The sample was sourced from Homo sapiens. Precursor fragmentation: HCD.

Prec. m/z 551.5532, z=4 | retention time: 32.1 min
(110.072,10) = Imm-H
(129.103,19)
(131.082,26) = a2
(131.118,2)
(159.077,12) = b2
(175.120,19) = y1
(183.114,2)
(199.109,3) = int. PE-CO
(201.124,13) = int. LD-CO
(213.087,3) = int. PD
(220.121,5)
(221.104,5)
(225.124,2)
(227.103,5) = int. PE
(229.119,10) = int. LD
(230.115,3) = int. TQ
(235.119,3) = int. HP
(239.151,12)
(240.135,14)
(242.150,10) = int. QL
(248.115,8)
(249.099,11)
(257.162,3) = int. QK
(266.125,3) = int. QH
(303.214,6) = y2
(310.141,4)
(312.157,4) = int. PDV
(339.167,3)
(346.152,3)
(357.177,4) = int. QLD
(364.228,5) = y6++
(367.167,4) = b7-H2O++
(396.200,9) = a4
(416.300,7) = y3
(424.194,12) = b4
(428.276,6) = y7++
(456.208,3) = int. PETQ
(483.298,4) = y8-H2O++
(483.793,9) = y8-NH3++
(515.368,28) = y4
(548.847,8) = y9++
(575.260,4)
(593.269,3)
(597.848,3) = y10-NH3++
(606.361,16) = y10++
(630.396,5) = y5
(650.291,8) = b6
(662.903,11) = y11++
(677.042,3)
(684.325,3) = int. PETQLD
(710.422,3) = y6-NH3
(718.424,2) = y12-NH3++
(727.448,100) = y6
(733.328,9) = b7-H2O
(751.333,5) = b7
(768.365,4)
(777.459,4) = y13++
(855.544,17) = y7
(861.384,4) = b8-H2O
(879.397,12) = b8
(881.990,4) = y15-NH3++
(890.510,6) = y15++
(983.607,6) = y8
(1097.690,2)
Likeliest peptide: SAQHPETQLDLQKPDVIKR [near certain]
PTMs: none | Error: +3.6 ppm | Bond coverage: 15 of 18 | Source protein: Centrosomal protein of 85 kDa (CEP85, Q6P2H3) | Species: Homo sapiens | Observed mass: 2202.184 Da | Stretches of unproven order: S1-A2, Q3-H4, P5-E6